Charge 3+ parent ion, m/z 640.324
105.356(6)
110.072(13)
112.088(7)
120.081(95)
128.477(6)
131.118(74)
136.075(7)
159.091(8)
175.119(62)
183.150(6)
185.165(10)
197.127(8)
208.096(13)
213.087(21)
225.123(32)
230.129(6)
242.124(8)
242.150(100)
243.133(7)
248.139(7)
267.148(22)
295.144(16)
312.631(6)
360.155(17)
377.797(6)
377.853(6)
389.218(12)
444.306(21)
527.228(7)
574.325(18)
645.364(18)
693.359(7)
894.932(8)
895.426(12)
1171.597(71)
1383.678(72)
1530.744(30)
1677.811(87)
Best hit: IQFFPDFFNFGDLRR (0.99)
Modifications: none
Chemical formula: C93H127N23O22
Monoisotopic mass: 1917.9526 Da
Backbone bonds with an ion: 7 of 14
Neutral mass: 1917.950 Da
Marked peaks: 242.15 [b(2)], 120.08 [imm(F)], 1677.81 [y(13)], 1383.68 [y(11)], 1171.60 [y(9)], 175.12 [y(1)], 225.12 [b(2)-NH3], 1530.74 [y(12)], 267.15 [internal FF-CO], 213.09 [internal PD], 444.31 [y(3)], 360.16 [internal FPD], 295.14 [internal FF], 895.43 [b(7)], 389.22 [b(3)], 894.93 [y(14)-NH3++], 112.09 [imm(R-NH3)]

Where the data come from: Taxon: Bacillus subtilis subsp. subtilis str. 168. Sample details: strain: 168. The protein sample was treated with trypsin for digestion. Measured on Q Exactive.